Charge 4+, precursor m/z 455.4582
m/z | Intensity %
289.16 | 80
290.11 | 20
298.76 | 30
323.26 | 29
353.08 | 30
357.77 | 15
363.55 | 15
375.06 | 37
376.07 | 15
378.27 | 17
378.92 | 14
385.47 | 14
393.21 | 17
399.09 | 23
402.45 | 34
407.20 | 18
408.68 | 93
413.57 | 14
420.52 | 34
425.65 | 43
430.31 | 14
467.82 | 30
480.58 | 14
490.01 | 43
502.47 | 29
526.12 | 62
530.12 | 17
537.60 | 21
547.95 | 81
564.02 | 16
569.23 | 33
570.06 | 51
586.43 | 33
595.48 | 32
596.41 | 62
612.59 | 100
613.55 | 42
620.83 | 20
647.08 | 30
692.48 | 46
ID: VRQGHVEQC[+57.0215]EC[+57.0215]FGGR
How sure: 0.99
Elemental formula: C73H115N27O24S2; Calculated mass: 1817.8050 Da; Mass error: -0.7 ppm; Explained intensity: 37%; Bond coverage: 6 of 14; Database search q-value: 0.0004; Source protein: Hepatocyte growth factor activator serine protease (HGFAC, Q04756); Protein's organism: Homo sapiens; Order taken from the database: V1-Q8, G14-R15
Matched peaks:
  612.59 b10^2
  408.68 b10^3
  547.95 b9^2
  289.16 y3
  596.41 y5
  692.48 b11^2
  467.82 b8^2
  530.12 b13^3

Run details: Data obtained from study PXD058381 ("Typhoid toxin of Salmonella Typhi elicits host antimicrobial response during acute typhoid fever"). Origin (species): Homo sapiens. Plasma proteomics of human participants challenged with wild-type toxigenic or toxin-negative Salmonella Typhi, compared with uninfected baseline samples. The study asks which host proteins are released in response to typhoid toxin during bacteraemia. Enzyme used for proteolysis: trypsin. Instrument: LTQ Orbitrap Elite; fragmentation: CID. Expect fragment mass errors of up to 0.5 m/z.